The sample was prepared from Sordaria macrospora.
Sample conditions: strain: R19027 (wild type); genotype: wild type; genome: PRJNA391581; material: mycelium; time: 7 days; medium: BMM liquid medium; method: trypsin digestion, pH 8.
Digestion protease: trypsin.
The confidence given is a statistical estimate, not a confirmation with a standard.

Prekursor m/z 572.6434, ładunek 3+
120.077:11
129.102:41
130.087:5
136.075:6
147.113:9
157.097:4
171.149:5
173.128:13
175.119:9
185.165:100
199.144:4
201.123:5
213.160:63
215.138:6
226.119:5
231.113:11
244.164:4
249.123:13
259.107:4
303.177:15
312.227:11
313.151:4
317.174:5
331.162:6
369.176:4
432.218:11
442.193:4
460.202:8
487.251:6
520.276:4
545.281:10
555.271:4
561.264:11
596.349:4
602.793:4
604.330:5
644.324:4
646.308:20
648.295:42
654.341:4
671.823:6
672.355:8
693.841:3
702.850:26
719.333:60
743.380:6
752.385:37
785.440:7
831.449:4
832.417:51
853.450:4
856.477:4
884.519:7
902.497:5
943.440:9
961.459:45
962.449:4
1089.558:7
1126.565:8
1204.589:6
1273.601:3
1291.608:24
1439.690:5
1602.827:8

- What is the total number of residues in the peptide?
  Length: 15 residues.

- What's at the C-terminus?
  R, that is, arginine.

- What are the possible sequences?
  LVVLSDKELASEEQR
Probability correct: 99%
Alternative assignments: n/a

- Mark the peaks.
  175.119	y1
303.177	y2
432.218	y3
561.264	y4
648.295	y5
719.333	y6
832.417	y7
961.459	y8
1089.558	y9
545.281	y9(2+)
1204.589	y10
602.793	y10(2+)
1291.608	y11
646.308	y11(2+)
702.850	y12(2+)
752.385	y13(2+)
1602.827	y14
213.160	b2
312.227	b3
884.519	b8
943.440	y8-H2O
1273.601	y11-H2O
693.841	y12-H2O(2+)
743.380	y13-H2O(2+)
185.165	a2
171.149	VV-CO internal
173.128	LS-CO internal
199.144	VV internal
201.123	LS internal
313.151	SDK-H2O internal
331.162	SDK internal
460.202	SDKE internal